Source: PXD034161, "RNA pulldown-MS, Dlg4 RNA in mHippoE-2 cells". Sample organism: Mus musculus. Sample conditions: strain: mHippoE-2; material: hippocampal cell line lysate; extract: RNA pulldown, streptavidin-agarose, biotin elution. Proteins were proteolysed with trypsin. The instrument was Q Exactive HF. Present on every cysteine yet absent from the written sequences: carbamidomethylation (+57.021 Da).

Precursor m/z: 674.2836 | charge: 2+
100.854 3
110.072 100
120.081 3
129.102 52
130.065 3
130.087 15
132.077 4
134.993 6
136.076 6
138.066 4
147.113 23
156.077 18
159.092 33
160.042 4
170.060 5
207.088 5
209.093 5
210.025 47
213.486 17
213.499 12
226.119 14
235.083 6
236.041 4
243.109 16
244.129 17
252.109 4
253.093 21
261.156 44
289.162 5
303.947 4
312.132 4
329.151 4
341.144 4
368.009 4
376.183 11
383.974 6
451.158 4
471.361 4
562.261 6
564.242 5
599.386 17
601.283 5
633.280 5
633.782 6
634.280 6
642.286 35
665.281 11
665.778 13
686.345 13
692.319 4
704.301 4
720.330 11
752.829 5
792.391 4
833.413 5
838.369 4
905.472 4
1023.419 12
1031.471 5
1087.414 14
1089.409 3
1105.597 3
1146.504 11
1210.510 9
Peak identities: 147.113 [y1] | 261.156 [y2] | 376.183 [y3] | 562.261 [y4] | 720.330 [y6] | 833.413 [y7] | 1210.510 [y10] | 253.093 [b2] | 1087.414 [b9] | 129.102 [y1-H2O] | 130.087 [y1-NH3] | 244.129 [y2-NH3] | 1031.471 [y9-CH4SO] | 1146.504 [y10-CH4SO] | 235.083 [b2-H2O] | 451.158 [b4-CH4SO] | 564.242 [b5-CH4SO] | 1023.419 [b9-CH4SO] | 642.286 [p-CH4SO++] | 665.281 [p-H2O++] | 110.072 [immonium H] | 159.092 [immonium W] | 665.778 [p-H2O++ 13C]
Candidate: HN(+0.98)M(+15.99)DIGTWDNK, 99%
Formula: C56H82N16O21S
Calculated monoisotopic mass: 1346.5561 Da
Error: -2.6 ppm
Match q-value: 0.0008
Measured neutral mass: 1346.553 Da
Order taken from the database: M3-D4, G6-T7